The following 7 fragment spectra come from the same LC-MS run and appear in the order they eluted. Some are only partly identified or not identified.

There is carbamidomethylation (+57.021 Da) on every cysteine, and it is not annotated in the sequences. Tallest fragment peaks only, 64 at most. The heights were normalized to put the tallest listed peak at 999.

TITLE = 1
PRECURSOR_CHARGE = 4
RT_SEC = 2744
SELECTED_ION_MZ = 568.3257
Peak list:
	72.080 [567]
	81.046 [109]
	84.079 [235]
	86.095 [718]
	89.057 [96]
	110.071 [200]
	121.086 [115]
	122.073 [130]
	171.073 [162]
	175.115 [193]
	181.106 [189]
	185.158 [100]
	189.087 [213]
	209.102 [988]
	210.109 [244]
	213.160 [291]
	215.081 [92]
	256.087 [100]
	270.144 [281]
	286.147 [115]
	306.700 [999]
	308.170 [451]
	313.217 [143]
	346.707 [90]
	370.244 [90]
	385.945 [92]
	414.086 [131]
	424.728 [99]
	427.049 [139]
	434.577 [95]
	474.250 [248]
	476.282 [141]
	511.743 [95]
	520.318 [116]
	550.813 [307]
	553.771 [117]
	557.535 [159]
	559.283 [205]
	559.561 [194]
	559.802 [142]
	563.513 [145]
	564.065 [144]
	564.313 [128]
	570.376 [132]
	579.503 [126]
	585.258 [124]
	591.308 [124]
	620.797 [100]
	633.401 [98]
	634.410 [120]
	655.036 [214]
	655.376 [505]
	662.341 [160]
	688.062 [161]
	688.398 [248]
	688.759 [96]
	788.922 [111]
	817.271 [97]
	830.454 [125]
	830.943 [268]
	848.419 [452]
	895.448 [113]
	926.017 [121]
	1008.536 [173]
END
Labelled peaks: 175.115 y1, 306.700 y5++, 655.036 y18+++, 688.062 y19+++, 209.102 b2, 308.170 b3, 520.318 b5, 633.401 b6, 181.106 a2, 564.065 parent-NH3++++, 72.080 immonium V, 86.095 immonium L/I, 110.071 immonium H, 564.313 parent-NH3++++ isotope, 688.398 y19+++ isotope
Top candidate: AHVIVIGATNRPNSIDPALRR
Reliability: 90%

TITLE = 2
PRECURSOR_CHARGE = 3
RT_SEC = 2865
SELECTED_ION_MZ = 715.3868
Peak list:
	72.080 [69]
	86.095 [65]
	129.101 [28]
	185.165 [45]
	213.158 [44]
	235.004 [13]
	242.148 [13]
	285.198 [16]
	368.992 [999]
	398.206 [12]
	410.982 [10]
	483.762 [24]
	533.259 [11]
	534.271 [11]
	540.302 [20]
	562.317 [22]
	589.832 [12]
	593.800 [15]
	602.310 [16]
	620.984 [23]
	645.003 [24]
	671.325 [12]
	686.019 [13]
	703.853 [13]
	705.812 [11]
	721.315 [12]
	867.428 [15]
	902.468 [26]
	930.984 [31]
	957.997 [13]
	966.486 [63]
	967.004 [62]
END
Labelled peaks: 867.428 y7, 966.486 y8, 902.468 y16++, 930.984 y17++, 213.158 b2, 483.762 b10++, 540.302 b11++, 589.832 b12++, 129.101 y1-H2O, 957.997 y18-NH3++, 185.165 a2, 398.206 internal PGDK, 72.080 immonium V, 86.095 immonium L/I
Top candidate: VIAGPGDKPMIVVNYKGEEK
Reliability: 90%

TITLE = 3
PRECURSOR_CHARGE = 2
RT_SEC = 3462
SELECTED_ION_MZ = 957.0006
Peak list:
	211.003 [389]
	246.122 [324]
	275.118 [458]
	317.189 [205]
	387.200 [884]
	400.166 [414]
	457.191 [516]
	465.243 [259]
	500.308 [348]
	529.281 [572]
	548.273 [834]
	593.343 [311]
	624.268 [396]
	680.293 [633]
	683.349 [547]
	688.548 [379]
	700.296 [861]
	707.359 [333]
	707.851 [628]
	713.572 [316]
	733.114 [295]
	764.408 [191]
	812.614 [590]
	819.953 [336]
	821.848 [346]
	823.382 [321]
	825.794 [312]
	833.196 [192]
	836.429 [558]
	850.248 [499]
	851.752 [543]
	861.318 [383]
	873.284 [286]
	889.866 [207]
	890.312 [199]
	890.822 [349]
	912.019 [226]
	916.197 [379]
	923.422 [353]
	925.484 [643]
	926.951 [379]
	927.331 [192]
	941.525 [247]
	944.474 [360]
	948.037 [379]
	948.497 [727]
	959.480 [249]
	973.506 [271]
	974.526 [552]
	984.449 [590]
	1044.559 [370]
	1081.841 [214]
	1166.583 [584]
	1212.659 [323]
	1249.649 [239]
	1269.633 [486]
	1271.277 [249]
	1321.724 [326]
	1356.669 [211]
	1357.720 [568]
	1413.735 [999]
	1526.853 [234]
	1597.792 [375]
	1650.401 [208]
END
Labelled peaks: 317.189 y3, 593.343 y5, 973.506 y9, 1044.559 y10, 1212.659 y12, 1413.735 y15, 707.359 y15++, 387.200 b3, 1249.649 b13, 683.349 b7-H2O, 948.497 parent-NH3++
Top candidate: LCIIGSGPAAHTAAIYAAR
Reliability: 90%

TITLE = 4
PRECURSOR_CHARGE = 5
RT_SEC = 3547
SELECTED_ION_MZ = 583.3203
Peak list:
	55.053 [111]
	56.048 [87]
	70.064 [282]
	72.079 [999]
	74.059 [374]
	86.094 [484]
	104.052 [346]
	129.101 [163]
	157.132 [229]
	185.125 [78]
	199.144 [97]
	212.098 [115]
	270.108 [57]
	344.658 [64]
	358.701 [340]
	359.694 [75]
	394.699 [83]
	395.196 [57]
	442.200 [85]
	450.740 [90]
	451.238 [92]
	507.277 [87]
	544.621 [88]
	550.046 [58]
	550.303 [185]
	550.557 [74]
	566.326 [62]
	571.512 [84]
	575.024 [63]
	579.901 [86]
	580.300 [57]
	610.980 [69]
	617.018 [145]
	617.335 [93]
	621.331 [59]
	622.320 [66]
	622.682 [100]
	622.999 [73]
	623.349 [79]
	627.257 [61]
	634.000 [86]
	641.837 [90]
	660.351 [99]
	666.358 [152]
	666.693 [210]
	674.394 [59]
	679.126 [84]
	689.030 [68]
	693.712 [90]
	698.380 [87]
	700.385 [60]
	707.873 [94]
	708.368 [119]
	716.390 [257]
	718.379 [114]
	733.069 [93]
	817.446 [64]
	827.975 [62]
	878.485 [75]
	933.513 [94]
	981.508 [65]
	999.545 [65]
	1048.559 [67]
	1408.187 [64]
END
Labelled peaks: 74.059 y1++, 716.390 y7, 358.701 y7++, 817.446 y8, 634.000 y18+++, 185.125 b2, 344.658 b6++, 450.740 b8++, 507.277 b9++, 827.975 b15++, 933.513 b17++, 622.682 b17+++, 666.358 b18+++, 1048.559 b19++, 733.069 b20+++, 129.101 y1-H2O, 698.380 y7-H2O, 641.837 b12-H2O++, 157.132 a2, 70.064 immonium P, 72.079 immonium V, 86.094 immonium L/I, 104.052 immonium M, 451.238 b8++ isotope, 666.693 b18+++ isotope
Top candidate: ALNDHHVLLEGTLLKPNMVTPGSEAKK
Reliability: 90%

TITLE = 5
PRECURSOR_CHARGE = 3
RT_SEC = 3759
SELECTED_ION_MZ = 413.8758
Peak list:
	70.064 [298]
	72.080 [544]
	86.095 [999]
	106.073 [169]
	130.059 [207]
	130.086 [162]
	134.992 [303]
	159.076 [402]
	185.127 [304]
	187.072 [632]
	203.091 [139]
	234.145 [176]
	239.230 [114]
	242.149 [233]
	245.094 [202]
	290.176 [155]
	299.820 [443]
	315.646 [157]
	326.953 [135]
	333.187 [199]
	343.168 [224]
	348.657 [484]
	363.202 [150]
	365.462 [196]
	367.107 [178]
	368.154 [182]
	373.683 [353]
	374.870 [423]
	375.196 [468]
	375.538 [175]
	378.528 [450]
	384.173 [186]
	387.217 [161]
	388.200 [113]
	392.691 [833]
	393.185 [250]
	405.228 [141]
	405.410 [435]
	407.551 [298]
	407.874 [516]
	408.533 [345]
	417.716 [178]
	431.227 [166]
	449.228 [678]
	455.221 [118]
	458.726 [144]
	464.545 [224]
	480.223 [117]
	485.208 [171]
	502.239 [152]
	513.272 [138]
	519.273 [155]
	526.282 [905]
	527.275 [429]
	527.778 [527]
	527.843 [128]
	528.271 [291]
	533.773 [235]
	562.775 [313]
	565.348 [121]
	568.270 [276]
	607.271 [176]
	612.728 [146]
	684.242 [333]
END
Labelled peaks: 333.187 y2, 392.691 y6++, 449.228 y7++, 299.820 y7+++, 343.168 b3, 527.275 b5, 130.086 y1-NH3, 348.657 y5-NH3++, 384.173 y6-NH3++, 407.874 parent-H2O+++, 72.080 immonium V, 86.095 immonium L/I
Top candidate: VNEIAEHNWK
Reliability: 40%

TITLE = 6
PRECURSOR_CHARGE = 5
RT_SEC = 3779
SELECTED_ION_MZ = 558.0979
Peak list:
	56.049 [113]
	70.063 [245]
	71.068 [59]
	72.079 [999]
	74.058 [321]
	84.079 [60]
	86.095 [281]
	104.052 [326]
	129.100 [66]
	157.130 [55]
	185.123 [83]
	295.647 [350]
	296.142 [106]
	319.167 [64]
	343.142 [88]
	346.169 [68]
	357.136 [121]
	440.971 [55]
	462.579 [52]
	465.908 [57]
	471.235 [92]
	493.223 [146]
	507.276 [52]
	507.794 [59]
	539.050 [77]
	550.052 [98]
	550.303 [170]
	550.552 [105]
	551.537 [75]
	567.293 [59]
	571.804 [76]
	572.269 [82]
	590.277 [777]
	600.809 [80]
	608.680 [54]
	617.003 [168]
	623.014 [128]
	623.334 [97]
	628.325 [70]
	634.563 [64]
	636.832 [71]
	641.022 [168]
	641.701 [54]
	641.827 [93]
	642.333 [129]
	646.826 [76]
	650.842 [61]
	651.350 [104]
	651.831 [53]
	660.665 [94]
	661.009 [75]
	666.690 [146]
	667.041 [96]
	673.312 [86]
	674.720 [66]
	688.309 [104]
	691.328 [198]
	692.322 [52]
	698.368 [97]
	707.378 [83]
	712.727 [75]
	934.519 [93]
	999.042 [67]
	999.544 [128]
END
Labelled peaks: 493.223 y5, 590.277 y6, 295.647 y6++, 691.328 y7, 346.169 y7++, 688.309 b6, 507.276 b9++, 571.804 b10++, 650.842 b12++, 707.378 b13++, 999.042 b18++, 572.269 y6-H2O, 673.312 y7-H2O, 641.827 b12-H2O++, 642.333 b12-NH3++, 698.368 b13-H2O++, 343.142 internal PNM, 70.063 immonium P, 72.079 immonium V, 86.095 immonium L/I, 104.052 immonium M, 999.544 b18++ isotope
Top candidate: ALNDHHVLLEGTLLKPNMVTPGSDSK
Reliability: 90%

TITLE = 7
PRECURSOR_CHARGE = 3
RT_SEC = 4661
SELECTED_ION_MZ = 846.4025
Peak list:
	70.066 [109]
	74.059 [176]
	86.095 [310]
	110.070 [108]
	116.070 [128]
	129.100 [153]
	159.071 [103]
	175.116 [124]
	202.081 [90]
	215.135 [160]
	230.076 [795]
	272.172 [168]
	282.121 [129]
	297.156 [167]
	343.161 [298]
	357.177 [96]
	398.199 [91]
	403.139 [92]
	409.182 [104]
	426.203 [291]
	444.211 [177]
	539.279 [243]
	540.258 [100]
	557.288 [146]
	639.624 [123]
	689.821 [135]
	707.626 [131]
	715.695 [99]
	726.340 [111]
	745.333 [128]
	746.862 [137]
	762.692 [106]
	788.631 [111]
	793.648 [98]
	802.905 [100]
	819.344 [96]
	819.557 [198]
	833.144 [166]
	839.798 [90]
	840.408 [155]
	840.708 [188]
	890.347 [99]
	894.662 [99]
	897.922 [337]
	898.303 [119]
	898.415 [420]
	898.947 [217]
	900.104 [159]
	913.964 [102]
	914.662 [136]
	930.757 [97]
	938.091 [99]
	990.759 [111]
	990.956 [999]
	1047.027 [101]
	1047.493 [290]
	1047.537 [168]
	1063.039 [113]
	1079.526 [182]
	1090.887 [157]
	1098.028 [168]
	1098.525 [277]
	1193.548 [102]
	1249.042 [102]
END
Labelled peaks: 74.059 y1++, 1047.537 y10, 689.821 y13++, 897.922 y17++, 990.956 y18++, 1047.493 y19++, 1098.028 y20++, 230.076 b2, 343.161 b3, 444.211 b4, 557.288 b5, 426.203 b4-H2O, 539.279 b5-H2O, 540.258 b5-NH3, 726.340 b6-NH3, 202.081 a2, 840.408 parent-H2O+++, 86.095 immonium L/I, 1098.525 y20++ isotope
Top candidate: DNLTLWTSDITDDAGDEIKEASK
Reliability: 90%

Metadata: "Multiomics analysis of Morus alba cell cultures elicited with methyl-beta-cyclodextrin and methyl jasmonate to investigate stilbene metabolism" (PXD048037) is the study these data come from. Biological source: Morus alba. Experimental condition: material: suspension culture cells; extract: total protein, phenol extraction, tryptic digest; treatment: control (unelicited); time: 72 h. Digestion: trypsin. Spectra were acquired by CID fragmentation; the instrument was 6550 iFunnel Q-TOF LC/MS.